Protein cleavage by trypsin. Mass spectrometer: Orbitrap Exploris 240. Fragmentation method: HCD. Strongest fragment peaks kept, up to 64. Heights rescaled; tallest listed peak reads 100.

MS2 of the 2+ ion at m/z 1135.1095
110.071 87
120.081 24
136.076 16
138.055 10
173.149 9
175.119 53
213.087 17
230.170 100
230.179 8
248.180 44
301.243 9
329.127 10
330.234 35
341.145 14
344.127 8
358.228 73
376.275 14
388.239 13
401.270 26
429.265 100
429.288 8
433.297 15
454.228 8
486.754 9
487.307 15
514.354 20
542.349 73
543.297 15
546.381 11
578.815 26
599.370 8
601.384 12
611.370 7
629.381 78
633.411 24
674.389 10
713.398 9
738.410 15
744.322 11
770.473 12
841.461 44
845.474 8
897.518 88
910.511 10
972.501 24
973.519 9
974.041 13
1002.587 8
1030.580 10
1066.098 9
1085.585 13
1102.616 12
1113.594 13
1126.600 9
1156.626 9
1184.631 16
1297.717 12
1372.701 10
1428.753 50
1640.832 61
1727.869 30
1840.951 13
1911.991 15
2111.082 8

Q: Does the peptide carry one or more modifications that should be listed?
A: Yes - a TMT 6/10/11-plex tag on the N-terminus.

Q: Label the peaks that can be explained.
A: 175.12 = y1 +R | 713.40 = y5 | 897.52 = y7 +LA | 1113.59 = y9 +TD | 1184.63 = y10 +A | 1297.72 = y11 +L | 1428.75 = y12 +M | 1640.83 = y14 +PD | 1727.87 = y15 +S | 1840.95 = y16 +L | 1911.99 = y17 +A | 358.23 = b1 +[TMT6plex]-Q | 429.27 = b2 +A | 542.35 = b3 +L | 629.38 = b4 +S | 841.46 = b6 +PD | 972.50 = b7 +M | 1085.59 = b8 +L | 1156.63 = b9 +A | 1372.70 = b11 +TD | 611.37 = b4-H2O | 330.23 = a1 | 401.27 = a2 | 514.35 = a3 | 601.38 = a4 | 1126.60 = prec-NH3(2+) | 213.09 = internal PD | 344.13 = internal PDM | 136.08 = Y immonium | 230.17 = intact tag

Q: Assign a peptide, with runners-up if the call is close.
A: [TMT6plex]-QALSPDMLATDLAYYLVR - 99%

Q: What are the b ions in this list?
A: b1, b2, b3, b4, b6, b7, b8, b9 and b11.